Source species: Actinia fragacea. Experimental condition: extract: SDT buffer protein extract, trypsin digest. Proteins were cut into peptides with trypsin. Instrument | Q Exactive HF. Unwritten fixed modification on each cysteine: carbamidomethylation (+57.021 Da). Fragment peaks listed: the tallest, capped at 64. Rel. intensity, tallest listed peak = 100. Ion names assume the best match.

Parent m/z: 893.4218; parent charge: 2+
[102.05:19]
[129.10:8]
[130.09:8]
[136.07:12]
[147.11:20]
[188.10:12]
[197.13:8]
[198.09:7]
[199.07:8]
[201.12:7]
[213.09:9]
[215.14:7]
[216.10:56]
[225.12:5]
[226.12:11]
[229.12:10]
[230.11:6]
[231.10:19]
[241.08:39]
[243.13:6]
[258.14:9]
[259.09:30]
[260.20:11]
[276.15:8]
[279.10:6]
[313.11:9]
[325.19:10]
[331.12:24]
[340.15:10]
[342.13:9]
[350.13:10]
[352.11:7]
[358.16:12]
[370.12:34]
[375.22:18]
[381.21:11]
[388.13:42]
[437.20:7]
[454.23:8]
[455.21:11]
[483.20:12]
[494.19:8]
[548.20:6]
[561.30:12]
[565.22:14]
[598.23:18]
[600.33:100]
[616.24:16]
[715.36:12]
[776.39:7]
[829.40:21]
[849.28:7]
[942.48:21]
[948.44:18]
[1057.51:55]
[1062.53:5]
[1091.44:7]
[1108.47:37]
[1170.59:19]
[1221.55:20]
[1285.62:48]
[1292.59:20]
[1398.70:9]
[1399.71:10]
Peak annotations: {"147.11": "y1+ +K", "276.15": "y2+ +E", "375.22": "y3+ +V", "600.33": "y5+ +PQ", "715.36": "y6+ +D", "829.40": "y7+ +N", "942.48": "y8+ +L", "1057.51": "y9+ +D", "1170.59": "y10+ +I", "1285.62": "y11+ +D", "1398.70": "y12+ +I", "259.09": "b2+ +EE", "388.13": "b3+ +E", "616.24": "b5+ +ID", "129.10": "y1-H2O+", "130.09": "y1-NH3+", "258.14": "y2-H2O+", "241.08": "b2-H2O+", "370.12": "b3-H2O+", "483.20": "b4-H2O+", "598.23": "b5-H2O+", "102.05": "a1+", "231.10": "a2+", "201.12": "ID-CO internal", "213.09": "DP internal", "215.14": "EI-CO internal", "225.12": "EI-H2O internal", "226.12": "PQ internal", "229.12": "ID internal", "243.13": "EI internal", "325.19": "PQV internal", "340.15": "EID-H2O internal", "358.16": "EID internal", "454.23": "PQVE internal", "1399.71": "y12+ isotope"}
Best hit: EEEIDIDLNDPQVEK
Conf.: almost certain, 99%
Formula: C75H120N18O32
Error: -1.4 ppm
Share of listed intensity explained: 65%
Bond coverage: 12 of 14
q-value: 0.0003
From protein: Claspin-like (LOC116292010, A0A6P8HR02)
Position in protein: 226-240
Residues whose order the peaks leave open: P11-Q12